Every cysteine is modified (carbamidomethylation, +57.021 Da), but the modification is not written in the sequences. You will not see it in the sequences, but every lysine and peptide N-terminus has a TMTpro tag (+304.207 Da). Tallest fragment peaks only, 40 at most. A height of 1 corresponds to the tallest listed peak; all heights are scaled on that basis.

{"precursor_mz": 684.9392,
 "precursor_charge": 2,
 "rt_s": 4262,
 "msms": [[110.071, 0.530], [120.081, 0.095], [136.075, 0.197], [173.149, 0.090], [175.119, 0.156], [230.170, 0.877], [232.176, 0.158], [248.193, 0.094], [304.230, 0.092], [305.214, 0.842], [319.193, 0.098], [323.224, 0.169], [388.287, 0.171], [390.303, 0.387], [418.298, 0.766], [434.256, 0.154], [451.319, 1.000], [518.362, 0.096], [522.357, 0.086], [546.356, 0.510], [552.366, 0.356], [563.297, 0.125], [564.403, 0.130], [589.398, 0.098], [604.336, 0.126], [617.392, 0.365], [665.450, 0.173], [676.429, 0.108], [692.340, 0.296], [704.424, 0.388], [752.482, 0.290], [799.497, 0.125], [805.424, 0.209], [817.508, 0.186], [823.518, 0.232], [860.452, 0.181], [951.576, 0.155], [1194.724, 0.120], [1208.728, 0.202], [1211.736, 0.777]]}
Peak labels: intact tag (305.214) | a1 (390.303) | b1 (418.298) | y1 (451.319) | a2 (518.362) | b2 (546.356) | y2 (552.366) | a3 (589.398) | b3 (617.392) | y3 (665.450) | precursor-NH3 2+ (676.429) | b4 (704.424) | y4 (752.482) | b5-H2O (799.497) | b5 (817.508) | y5 (823.518) | y6 (951.576)
Top hit: LQASLTK
How sure: 99%
Lower-ranked matches: -
PTMs: only the fixed ones
Chemical formula: C49[13C]14H111N11[15N]4O17
Monoisotopic mass: 1367.8633 Da
Intensity explained: 54%
Bonds covered: 6 of 6
Protein match: Homeobox protein cut-like 1 (Cux1, P53564)
Position in protein: 307-313
Measured neutral mass: 1367.864 Da
Order not shown by the fragments: none

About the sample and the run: The biological source of the sample is Mus musculus. The sample: material: chondrocytes; extract: total protein (unenriched); fraction: 05. Proteins were digested with trypsin. Instrument: Orbitrap Fusion Lumos.